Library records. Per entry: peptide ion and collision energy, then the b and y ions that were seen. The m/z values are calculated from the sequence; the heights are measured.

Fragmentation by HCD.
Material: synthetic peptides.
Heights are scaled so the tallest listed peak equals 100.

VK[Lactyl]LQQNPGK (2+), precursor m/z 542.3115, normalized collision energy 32
147.113 43 [y1+]
204.134 13 [y2+]
300.192 88 [b2+]
301.187 67 [y3+]
413.276 17 [b3+]
415.230 29 [y4+]
492.777 37 [y8++]
671.347 47 [y6+]
784.431 100 [y7+]
880.489 1 [b7+]
984.547 6 [y8+]

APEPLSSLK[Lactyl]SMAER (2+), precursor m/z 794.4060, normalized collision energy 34
169.097 34 [b2+]
175.119 55 [y1+]
298.140 28 [b3+]
304.162 6 [y2+]
375.199 9 [y3+]
593.271 20 [y5+]
645.840 29 [y11++]
758.887 7 [y13++]
793.387 26 [y6+]
906.471 13 [y7+]
993.503 33 [y8+]
1080.535 66 [y9+]
1193.620 30 [y10+]
1290.672 100 [y11+]
1419.715 22 [y12+]

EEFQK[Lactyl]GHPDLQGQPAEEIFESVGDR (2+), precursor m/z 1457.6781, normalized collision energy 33
175.119 83 [y1+]
259.092 30 [b2+]
446.236 25 [y4+]
533.268 58 [y5+]
662.310 27 [y6+]
809.379 36 [y7+]
928.416 80 [b7+]
1140.496 24 [b9+]
1348.638 100 [y12+]
1986.940 48 [y18+]

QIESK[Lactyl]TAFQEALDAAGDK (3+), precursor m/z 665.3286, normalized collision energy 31
147.113 16 [y1+]
242.150 11 [b2+]
262.140 11 [y2+]
288.635 1 [y6++]
319.161 48 [y3+]
329.674 4 [b5++]
345.177 4 [y7++]
371.193 75 [b3+]
380.198 10 [b6++]
380.695 8 [y8++]
390.198 40 [y4+]
415.716 9 [b7++]
458.225 12 [b4+]
461.235 69 [y5+]
489.251 7 [b8++]
509.246 4 [y10++]
576.262 84 [y6+]
582.780 1 [y11++]
617.801 5 [b10++]
618.299 3 [y12++]
653.320 1 [b11++]
658.341 10 [b5+]
689.346 76 [y7+]
759.388 16 [b6+]
760.384 100 [y8+]
802.894 1 [b14++]
830.425 33 [b7+]
838.412 1 [b15++]
889.426 98 [y9+]
924.437 1 [b17++]
933.460 2 [y17++]
977.494 6 [b8+]
1017.485 26 [y10+]
1105.552 4 [b9+]
1164.553 19 [y11+]
1234.595 1 [b10+]
1235.590 6 [y12+]
1336.638 2 [y13+]

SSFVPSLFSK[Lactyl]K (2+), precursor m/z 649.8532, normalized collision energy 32
147.113 6 [y1+]
175.071 7 [b2+]
322.140 47 [b3+]
347.229 8 [y2+]
391.226 1 [y6++]
421.208 8 [b4+]
434.261 11 [y3+]
439.753 21 [y7++]
489.287 3 [y8++]
581.329 11 [y4+]
605.293 1 [b6+]
606.337 1 [y10++]
694.413 6 [y5+]
781.445 10 [y6+]
865.445 1 [b8+]
878.498 100 [y7+]
977.567 6 [y8+]
1124.635 2 [y9+]
1152.594 1 [b10+]

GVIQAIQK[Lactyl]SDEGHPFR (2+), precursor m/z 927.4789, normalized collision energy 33
157.097 14 [b2+]
175.119 50 [y1+]
270.181 33 [b3+]
322.187 7 [y2+]
398.240 18 [b4+]
419.240 81 [y3+]
469.277 37 [b5+]
556.299 19 [y4+]
572.773 8 [y9++]
582.361 13 [b6+]
613.320 47 [y5+]
742.363 43 [y6+]
849.434 11 [y14++]
857.390 17 [y7+]
910.536 14 [b8+]
944.422 65 [y8+]
1144.538 65 [y9+]
1272.597 100 [y10+]
1385.681 57 [y11+]
1456.718 69 [y12+]
1584.776 16 [y13+]

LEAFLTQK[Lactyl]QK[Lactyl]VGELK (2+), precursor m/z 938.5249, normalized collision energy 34
147.113 22 [y1+]
243.134 100 [b2+]
260.197 33 [y2+]
314.171 93 [b3+]
389.239 4 [y3+]
446.261 61 [y4+]
461.239 22 [b4+]
545.329 43 [y5+]
574.324 6 [b5+]
651.867 2 [y10++]
745.445 39 [y6+]
803.430 3 [b7+]
873.504 30 [y7+]
1003.546 3 [b8+]
1073.620 46 [y8+]
1201.679 25 [y9+]
1302.726 79 [y10+]
1415.810 32 [y11+]
1562.879 10 [y12+]
1633.916 6 [y13+]

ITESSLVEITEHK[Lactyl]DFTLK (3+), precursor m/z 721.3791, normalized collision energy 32
147.113 93 [y1+]
215.139 89 [b2+]
260.197 45 [y2+]
361.245 22 [y3+]
431.214 18 [b4+]
508.313 20 [y4+]
518.246 21 [b5+]
545.282 7 [y8++]
595.806 20 [y9++]
623.340 12 [y5+]
631.330 48 [b6+]
716.870 38 [y11++]
766.404 99 [y12++]
822.946 11 [y13++]
823.456 37 [y6+]
909.978 41 [y15++]
960.515 24 [y7+]
974.499 100 [y16++]
1025.023 99 [y17++]
1089.557 18 [y8+]
1190.605 66 [y9+]
1303.689 30 [y10+]
1432.732 70 [y11+]

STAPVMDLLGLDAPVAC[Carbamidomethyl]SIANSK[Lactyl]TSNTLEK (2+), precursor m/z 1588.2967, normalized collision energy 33
147.113 43 [y1+]
357.177 49 [b4+]
456.245 36 [b5+]
691.362 88 [y6+]
792.410 100 [y7+]
992.526 60 [y8+]
1079.558 100 [y9+]
1193.601 89 [y10+]
1264.638 86 [y11+]

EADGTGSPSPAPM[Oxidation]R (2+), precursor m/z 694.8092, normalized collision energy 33
175.119 50 [y1+]
201.087 17 [b2+]
316.114 8 [b3+]
373.135 4 [b4+]
386.195 7 [y7++]
419.207 56 [y3+]
587.297 57 [y5+]
618.237 9 [b7+]
674.329 18 [y6+]
771.382 100 [y7+]
858.414 24 [y8+]
915.435 43 [y9+]
970.411 7 [b11+]
1073.504 5 [y11+]

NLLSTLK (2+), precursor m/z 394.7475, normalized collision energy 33
147.113 100 [y1+]
228.134 23 [b2+]
260.197 62 [y2+]
341.218 8 [b3+]
361.245 32 [y3+]
448.277 96 [y4+]
561.361 85 [y5+]
642.382 5 [b6+]
674.445 8 [y6+]

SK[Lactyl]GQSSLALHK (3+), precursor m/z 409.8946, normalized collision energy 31
147.113 80 [y1+]
173.092 1 [b3++]
234.650 15 [y4++]
237.121 7 [b4++]
280.637 2 [b5++]
284.172 69 [y2+]
288.155 61 [b2+]
291.192 11 [y5++]
334.708 2 [y6++]
345.177 14 [b3+]
378.224 13 [y7++]
380.695 1 [b7++]
397.256 34 [y3+]
442.253 1 [y8++]
468.293 100 [y4+]
470.764 25 [y9++]
473.235 25 [b4+]
541.285 2 [b10++]
560.267 11 [b5+]
570.822 4 [y10++]
581.377 59 [y5+]
647.299 8 [b6+]
668.409 27 [y6+]
755.441 46 [y7+]
760.384 2 [b7+]
831.421 1 [b8+]
883.500 1 [y8+]
940.521 1 [y9+]